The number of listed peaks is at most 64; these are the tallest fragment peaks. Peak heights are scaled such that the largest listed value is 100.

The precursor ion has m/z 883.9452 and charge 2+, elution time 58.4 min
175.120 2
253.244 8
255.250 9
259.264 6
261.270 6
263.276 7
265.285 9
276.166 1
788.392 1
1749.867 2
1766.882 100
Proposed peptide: (tmtpro)-SESSGNLPSNVDTR
Estimated probability: 60%
Next best: none in contention
Observed mass: 1765.876 Da
Peak assignments:
* 175.120 = y1
* 276.166 = y2
* 788.392 = y7
* 1766.882 = parent

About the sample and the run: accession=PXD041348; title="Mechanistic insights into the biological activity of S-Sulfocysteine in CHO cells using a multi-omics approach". The sample under study is from Cricetulus griseus. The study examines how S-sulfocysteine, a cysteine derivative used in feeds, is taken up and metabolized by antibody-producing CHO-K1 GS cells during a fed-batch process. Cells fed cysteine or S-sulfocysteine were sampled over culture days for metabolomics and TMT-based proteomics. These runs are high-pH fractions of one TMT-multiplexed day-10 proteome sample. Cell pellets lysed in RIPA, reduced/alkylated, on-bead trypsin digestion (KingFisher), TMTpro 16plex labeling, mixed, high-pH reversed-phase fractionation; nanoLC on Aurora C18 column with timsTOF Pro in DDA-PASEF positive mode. Conditions of this sample: run type: fraction series; strain: CHO-K1 GS; material: cells; extract: tryptic peptides, high pH reversed-phase fraction; fraction: fraction 1. Protease used: trypsin. Instrument for these spectra: timsTOF Pro.